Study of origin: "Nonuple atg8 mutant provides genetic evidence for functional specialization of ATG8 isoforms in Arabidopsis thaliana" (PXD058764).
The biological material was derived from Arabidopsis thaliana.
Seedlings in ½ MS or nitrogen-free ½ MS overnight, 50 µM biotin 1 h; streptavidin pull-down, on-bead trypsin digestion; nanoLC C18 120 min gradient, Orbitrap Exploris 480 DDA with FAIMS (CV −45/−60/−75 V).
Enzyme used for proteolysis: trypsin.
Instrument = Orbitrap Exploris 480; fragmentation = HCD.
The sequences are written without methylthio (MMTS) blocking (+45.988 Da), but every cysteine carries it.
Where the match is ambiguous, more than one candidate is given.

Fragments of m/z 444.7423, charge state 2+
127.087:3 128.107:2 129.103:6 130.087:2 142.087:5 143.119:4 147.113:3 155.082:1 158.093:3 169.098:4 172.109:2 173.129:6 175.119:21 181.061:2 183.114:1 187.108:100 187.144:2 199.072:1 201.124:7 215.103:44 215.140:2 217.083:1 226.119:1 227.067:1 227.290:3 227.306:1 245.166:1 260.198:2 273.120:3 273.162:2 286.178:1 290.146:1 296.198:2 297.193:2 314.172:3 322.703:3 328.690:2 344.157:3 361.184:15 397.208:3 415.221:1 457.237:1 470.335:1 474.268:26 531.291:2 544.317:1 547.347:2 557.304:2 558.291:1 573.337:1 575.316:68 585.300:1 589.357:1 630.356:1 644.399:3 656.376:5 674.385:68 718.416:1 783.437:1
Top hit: DVVTLADR
How sure: confident, 99%
Next best: -
Elemental formula: C37H65N11O14
Mass error: -1.3 ppm
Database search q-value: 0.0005
From protein: Sorting nexin 2A (SNX2A, Q8L5Z7)
Taxon: Arabidopsis thaliana
Precursor neutral mass: 887.470 Da
Peak labels:
m/z 158.093: y1-NH3
m/z 173.129: int(VT-CO)
m/z 175.119: y1
m/z 183.114: int(VT-H2O)
m/z 187.108: a2
m/z 187.144: int(TL-CO)
m/z 201.124: int(VT)
m/z 215.103: b2
m/z 215.140: int(TL)
m/z 273.120: y2-NH3
m/z 286.178: a3
m/z 290.146: y2
m/z 314.172: b3
m/z 328.690: y6-H2O²⁺
m/z 344.157: y3-NH3
m/z 361.184: y3
m/z 397.208: b4-H2O
m/z 415.221: b4
m/z 457.237: y4-NH3
m/z 474.268: y4
m/z 557.304: y5-H2O
m/z 558.291: y5-NH3
m/z 575.316: y5
m/z 656.376: y6-H2O
m/z 674.385: y6